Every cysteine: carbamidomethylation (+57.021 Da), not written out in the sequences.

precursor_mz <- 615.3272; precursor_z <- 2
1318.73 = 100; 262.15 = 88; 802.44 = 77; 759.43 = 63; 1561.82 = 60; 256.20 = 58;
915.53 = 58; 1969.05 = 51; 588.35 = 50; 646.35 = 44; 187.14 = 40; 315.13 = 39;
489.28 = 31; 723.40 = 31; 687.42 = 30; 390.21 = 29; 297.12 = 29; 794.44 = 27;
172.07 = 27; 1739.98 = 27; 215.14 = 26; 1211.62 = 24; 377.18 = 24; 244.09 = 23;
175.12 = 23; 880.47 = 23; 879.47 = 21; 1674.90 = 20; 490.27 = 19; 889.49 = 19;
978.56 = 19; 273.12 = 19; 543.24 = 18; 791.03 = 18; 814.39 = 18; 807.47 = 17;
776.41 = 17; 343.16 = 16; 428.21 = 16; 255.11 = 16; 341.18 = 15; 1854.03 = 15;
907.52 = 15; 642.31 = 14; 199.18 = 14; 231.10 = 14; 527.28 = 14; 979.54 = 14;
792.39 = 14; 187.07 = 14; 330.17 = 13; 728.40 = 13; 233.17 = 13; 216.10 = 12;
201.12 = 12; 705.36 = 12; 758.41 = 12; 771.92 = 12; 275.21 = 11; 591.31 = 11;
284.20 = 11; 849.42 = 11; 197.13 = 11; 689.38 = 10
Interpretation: (fo)-ASQLDVVVTNR
Confidence: moderate
Other candidates: AS(fo)QLDVVVTNR [very low]
Same sequence; the site is what is uncertain.
From protein: Large ribosomal subunit protein eL32z (RPL32A, P49211) | Position in protein: 113-123 | Measured neutral mass: 1228.640 Da
Matched peaks, taking the likeliest candidate: 802.44 = y7 | 915.53 = y8 | 588.35 = y5 | 315.13 = b3 | 489.28 = y4 | 687.42 = y6 | 390.21 = y3 | 297.12 = b3-H2O | 175.12 = y1 | 543.24 = b5 | 428.21 = b4 | 642.31 = b6 | 187.07 = b2

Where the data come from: The sample was sourced from Arabidopsis thaliana. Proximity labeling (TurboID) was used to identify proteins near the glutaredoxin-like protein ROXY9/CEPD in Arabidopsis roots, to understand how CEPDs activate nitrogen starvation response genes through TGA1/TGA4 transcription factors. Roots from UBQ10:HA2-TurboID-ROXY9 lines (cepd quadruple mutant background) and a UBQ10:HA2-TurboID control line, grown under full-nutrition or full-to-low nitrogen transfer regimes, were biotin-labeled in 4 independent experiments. Roots labeled with 150 µM biotin for 1 h; streptavidin bead enrichment of biotinylated proteins, SDS-PAGE in-gel trypsin digest, C18 StageTip cleanup; nanoLC-MS/MS on Q Exactive HF, DDA top10 HCD. Sample conditions: strain: Col-0; material: root; treatment: biotin 150 µM, 1 h; extract: streptavidin pull-down of biotinylated proteins. Enzyme used for proteolysis: trypsin. The spectra were recorded on Q Exactive HF. The software merged each recognised isotope cluster into one peak at charge 1.